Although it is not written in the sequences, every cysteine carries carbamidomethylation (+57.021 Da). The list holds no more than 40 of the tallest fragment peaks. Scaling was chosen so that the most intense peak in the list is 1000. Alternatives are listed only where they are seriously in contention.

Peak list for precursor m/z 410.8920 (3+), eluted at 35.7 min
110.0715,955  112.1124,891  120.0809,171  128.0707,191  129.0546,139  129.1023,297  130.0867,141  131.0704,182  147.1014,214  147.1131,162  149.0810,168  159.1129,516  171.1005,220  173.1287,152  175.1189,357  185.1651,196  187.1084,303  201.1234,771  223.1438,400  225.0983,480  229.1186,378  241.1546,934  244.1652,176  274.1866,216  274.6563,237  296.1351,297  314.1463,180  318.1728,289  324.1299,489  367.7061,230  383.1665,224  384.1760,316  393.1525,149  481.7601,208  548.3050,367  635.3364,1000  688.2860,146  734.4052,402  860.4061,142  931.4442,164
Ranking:
* (+26.02)-ELDLVSHHVR - 85%
PTMs: an acetaldehyde adduct on the N-terminus | Precursor error: +2.0 ppm | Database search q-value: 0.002 | Protein match: Nucleobindin-2 (NUCB2, P80303) | Protein's organism: Homo sapiens | Precursor neutral mass: 1229.654 Da | Residues whose order the peaks leave open: E1-L2
Explained peaks:
635.34,y5
110.07,imm. H
241.15,a2
201.12,int. LD-CO
159.11,int. VS-CO
225.10,int. SH
734.41,y6
229.12,int. LD
548.31,y4
175.12,y1
384.18,b3
187.11,int. VS
318.17,y5++
274.66,y4++
367.71,y6++
274.19,y2
481.76,y8++
128.07,a1

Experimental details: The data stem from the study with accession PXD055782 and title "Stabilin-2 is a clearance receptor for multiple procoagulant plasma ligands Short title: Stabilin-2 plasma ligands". Species of origin: Homo sapiens. Sample details: material: cultured cells incubated with human plasma; treatment: human plasma and biotin (TurboID proximity labeling); extract: streptavidin pull-down of biotinylated proteins. The proteins underwent trypsin digestion. Instrument: Q Exactive, HCD.